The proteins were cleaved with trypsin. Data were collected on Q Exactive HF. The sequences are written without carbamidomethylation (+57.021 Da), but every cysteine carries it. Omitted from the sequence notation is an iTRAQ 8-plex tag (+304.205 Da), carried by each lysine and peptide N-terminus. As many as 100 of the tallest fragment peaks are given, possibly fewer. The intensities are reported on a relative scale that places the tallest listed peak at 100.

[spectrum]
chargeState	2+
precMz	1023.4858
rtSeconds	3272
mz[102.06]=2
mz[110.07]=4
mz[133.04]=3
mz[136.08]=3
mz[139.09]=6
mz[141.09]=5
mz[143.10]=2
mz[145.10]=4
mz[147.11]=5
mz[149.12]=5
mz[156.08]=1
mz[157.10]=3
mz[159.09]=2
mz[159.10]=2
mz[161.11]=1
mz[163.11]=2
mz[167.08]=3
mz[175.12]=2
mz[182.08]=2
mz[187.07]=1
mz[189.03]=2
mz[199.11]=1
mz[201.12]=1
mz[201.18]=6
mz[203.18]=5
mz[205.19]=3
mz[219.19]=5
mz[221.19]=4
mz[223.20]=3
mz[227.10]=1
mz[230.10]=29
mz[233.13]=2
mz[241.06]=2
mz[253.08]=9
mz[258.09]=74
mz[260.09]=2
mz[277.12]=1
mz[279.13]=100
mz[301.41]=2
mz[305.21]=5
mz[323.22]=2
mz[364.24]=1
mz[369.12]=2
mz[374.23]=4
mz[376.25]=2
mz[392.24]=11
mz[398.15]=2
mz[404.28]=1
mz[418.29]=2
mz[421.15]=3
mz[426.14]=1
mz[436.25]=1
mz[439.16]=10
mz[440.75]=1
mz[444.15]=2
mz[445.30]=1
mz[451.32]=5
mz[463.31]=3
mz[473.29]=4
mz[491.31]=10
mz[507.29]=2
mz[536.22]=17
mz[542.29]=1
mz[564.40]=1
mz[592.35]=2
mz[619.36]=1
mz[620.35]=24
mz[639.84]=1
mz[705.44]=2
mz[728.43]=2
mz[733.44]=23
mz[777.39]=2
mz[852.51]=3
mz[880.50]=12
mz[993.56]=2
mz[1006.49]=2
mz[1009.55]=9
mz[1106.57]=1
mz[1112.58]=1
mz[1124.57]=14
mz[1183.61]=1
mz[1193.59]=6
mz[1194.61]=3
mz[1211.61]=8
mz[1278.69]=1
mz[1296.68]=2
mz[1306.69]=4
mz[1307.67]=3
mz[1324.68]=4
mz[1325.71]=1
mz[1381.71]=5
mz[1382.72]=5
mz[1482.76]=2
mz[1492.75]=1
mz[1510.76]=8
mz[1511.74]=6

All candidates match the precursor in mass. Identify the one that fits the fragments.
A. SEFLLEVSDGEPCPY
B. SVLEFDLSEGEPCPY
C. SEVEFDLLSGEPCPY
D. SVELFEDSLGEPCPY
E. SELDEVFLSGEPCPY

Answer: D

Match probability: 0.99
Peak labels:
102.06,immonium E
133.04,immonium C(cam)
136.08,immonium Y
182.08,y1
187.07,internal GE
199.11,internal EP-CO
201.12,internal SL
227.10,internal EP
230.10,internal PC-CO
258.09,internal PC
277.12,internal FE
279.13,y2
364.24,a1
392.24,b1
421.15,y3-H2O
439.16,y3
444.15,internal GEPC
463.31,a2
473.29,b2-H2O
491.31,b2
536.22,y4
592.35,a3
620.35,b3
705.44,a4
733.44,b4
852.51,a5
880.50,b5
1009.55,b6
1106.57,b7-H2O
1124.57,b7
1183.61,a8
1193.59,b8-H2O
1211.61,b8
1296.68,a9
1306.69,b9-H2O
1324.68,b9
1381.71,b10
1382.72,b10 M+1
1492.75,b11-H2O
1510.76,b11